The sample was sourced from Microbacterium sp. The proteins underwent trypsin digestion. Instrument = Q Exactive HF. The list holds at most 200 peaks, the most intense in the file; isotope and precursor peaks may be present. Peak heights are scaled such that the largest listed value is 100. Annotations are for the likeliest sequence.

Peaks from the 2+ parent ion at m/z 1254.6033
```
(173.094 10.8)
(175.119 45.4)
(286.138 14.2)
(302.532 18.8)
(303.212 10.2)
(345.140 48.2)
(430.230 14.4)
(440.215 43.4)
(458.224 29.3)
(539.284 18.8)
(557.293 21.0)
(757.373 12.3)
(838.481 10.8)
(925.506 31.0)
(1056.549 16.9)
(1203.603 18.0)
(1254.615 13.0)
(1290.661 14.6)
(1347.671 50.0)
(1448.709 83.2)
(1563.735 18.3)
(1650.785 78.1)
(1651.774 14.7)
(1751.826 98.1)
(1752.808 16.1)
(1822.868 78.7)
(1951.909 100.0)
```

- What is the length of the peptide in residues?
  The peptide is 24 residues long.

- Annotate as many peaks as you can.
  y1	175.119
y2	303.212
y7	838.481
y8	925.506
y9	1056.549
y10	1203.603
y11	1290.661
y12	1347.671
y13	1448.709
y14	1563.735
y15	1650.785
y16	1751.826
y17	1822.868
y18	1951.909
b2	173.094
b4	345.140
b5	458.224
b6	557.293
b8	757.373
b5-H2O	440.215
b6-H2O	539.284
a5	430.230
int GDL	286.138

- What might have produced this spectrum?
  TAGDLVEATSDTGSFMSFSSTLKR
Reliability: 99%
Close rivals: none close

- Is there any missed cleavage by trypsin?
  Missed cleavage count: 1; located after K23.

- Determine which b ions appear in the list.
  b2, b4, b5, b6 and b8.